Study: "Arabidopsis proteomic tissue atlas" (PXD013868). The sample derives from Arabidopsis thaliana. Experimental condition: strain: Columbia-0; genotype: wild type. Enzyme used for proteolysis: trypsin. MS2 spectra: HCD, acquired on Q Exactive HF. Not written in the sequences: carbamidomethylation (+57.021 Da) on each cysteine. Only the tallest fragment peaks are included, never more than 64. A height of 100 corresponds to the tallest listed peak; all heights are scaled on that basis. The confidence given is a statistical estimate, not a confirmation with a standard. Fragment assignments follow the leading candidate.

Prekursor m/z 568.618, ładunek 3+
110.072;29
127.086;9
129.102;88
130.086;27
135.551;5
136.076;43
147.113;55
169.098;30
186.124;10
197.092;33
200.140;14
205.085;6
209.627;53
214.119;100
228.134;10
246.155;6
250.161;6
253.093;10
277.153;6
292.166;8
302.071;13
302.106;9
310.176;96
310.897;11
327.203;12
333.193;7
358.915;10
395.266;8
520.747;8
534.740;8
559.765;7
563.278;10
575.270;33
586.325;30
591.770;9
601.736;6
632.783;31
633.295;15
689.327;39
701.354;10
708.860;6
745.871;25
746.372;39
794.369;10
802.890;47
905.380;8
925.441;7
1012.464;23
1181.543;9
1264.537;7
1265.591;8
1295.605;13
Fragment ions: y1 +K at 147.113, y2 +Y at 310.176, y4 +YI at 586.325, y5 +D at 701.354, y7 +SH at 925.441, y8 +S at 1012.464, y9++ +H at 575.270, y10++ +D at 632.783, y11++ +L at 689.327, y12++ +L at 745.871, y13++ +N at 802.890, b2 +VN at 214.119, b3 +L at 327.203, b10++ at 559.765, y1-H2O at 129.102, y1-NH3 at 130.086, y2-H2O at 292.166, y13-NH3++ at 794.369, b2-NH3 at 197.092, a2 at 186.124, internal NL-CO at 200.140, internal NL at 228.134, internal DH at 253.093, internal YI at 277.153, immonium H at 110.072, immonium Y at 136.076, y12++ isotope at 746.372
Best hit: VNLLDHSSHDYIYK
Confidence: high
Modifications: none; Monoisotopic mass: 1702.8315 Da; Explained intensity: 75%; Cleavages seen: 11 of 13; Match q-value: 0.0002; Precursor neutral mass: 1702.832 Da; Order not shown by the fragments: S8-H9, Y11-I12